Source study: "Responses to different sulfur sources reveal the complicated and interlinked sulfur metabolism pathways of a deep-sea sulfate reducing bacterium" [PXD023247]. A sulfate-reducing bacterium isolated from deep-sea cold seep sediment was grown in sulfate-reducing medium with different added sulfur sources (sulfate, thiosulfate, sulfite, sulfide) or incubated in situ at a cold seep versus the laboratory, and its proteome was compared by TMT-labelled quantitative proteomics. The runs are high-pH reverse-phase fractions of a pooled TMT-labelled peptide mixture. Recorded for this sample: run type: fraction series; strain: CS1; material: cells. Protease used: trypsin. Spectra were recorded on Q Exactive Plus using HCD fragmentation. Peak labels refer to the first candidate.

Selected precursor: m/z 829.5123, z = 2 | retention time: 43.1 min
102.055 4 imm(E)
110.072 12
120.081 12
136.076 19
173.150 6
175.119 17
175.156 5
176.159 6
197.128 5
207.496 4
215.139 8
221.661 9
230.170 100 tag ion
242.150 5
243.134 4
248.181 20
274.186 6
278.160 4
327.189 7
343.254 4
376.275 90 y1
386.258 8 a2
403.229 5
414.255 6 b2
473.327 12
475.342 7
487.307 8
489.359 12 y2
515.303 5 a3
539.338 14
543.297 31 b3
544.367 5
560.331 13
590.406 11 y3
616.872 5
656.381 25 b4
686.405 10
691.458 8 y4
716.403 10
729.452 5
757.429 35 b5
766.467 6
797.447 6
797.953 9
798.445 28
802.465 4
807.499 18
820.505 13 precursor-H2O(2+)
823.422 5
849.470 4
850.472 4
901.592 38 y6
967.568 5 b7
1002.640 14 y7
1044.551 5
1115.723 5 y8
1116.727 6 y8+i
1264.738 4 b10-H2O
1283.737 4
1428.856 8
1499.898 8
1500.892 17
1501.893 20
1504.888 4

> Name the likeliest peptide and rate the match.
[TMT6plex]-PSEITPLTTIK[TMT6plex]
Estimated probability: 99%